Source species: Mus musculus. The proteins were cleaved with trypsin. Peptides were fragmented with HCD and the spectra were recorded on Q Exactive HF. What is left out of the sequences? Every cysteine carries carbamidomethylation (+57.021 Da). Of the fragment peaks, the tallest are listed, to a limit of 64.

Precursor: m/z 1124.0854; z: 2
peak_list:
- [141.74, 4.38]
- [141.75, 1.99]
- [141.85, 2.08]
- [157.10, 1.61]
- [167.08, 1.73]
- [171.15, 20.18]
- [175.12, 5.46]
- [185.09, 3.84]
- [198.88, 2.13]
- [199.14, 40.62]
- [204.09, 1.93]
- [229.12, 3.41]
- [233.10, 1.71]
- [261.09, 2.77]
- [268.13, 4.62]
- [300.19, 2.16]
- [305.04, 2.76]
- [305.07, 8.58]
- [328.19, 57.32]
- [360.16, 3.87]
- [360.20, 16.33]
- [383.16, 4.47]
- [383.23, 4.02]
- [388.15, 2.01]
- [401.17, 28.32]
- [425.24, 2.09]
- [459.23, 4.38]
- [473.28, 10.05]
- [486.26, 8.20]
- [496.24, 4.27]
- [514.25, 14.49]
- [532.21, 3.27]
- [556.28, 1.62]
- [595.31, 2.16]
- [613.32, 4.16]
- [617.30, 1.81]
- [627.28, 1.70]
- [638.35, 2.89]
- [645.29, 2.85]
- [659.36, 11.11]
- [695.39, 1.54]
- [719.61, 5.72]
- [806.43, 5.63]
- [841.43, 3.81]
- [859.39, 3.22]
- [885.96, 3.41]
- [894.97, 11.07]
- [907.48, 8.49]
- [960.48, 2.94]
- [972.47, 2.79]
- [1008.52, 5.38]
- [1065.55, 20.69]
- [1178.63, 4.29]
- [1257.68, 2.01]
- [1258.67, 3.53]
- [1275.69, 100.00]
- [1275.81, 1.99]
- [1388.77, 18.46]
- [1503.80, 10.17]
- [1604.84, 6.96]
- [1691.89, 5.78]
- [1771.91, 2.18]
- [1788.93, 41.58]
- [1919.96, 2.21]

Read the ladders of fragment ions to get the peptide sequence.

At charge 2+, a precursor m/z of 1124.0854 gives a neutral mass of 2246.156 Da.

y ions read from the C-terminal end; the starting point is water plus a proton (19.018):
y1 175.12: +156.10 = R
y3 360.20: +185.08 = possibly A + N, or G + Q (order not shown)
y4 473.28: +113.08 = L/I
y5 659.36: +186.08 = W
y6 806.43: +147.07 = F
y7 907.48: +101.05 = T
y8 1008.52: +101.04 = T
y9 1065.55: +57.03 = G
y10 1178.63: +113.08 = L/I
y11 1275.69: +97.06 = P
y12 1388.77: +113.08 = L/I
y13 1503.80: +115.03 = D
y14 1604.84: +101.04 = T
y15 1691.89: +87.05 = S
y16 1788.93: +97.04 = P
y17 1919.96: +131.03 = M
How far from the last y ion to MH+? 327.20 = a gap, left open

b ladder (N-terminus first), start = proton (1.007):
b2 199.14: +198.13 = tentatively V + V
b3 328.19: +129.05 = E
b4 459.23: +131.04 = M
b5 556.28: +97.05 = P
b(n) 859.39: +303.11 = a gap, left open
b(n) 972.47: +113.08 = L/I

These singly charged ions give only part of the sequence: {198.13}EMPSTDLPLGTTFWL{185.08}R. Any L could be I.

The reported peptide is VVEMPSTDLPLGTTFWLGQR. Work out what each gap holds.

198.13: VV, 198.137 by calculation
185.08: GQ, 185.080 by calculation
Its calculated mass is 2246.141 Da, and the precursor gives 2246.156.

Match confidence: firm, 99%
Annotation:
m/z 1275.69: y11
m/z 328.19: b3
m/z 1788.93: y16
m/z 199.14: b2
m/z 401.17: int PSTD
m/z 1065.55: y9
m/z 171.15: a2
m/z 1388.77: y12
m/z 360.20: y3
m/z 514.25: int PSTDL
m/z 659.36: y5
m/z 894.97: y16 2+
m/z 1503.80: y13
m/z 473.28: y4
m/z 907.48: y7
m/z 1604.84: y14
m/z 1691.89: y15
m/z 806.43: y6
m/z 175.12: y1
m/z 1008.52: y8
m/z 459.23: b4
m/z 1178.63: y10
m/z 360.16: int VEM
m/z 185.09: int PS
m/z 1258.67: y11-NH3
m/z 229.12: int VE
m/z 885.96: y16-H2O 2+
m/z 859.39: b8
m/z 960.48: y17 2+
m/z 638.35: y11 2+
m/z 972.47: b9
m/z 261.09: int EM
m/z 1919.96: y17
m/z 1771.91: y16-NH3
m/z 300.19: a3
m/z 1257.68: y11-H2O
m/z 167.08: int PS-H2O
m/z 233.10: int EM-CO
m/z 556.28: b5
m/z 157.10: int PS-CO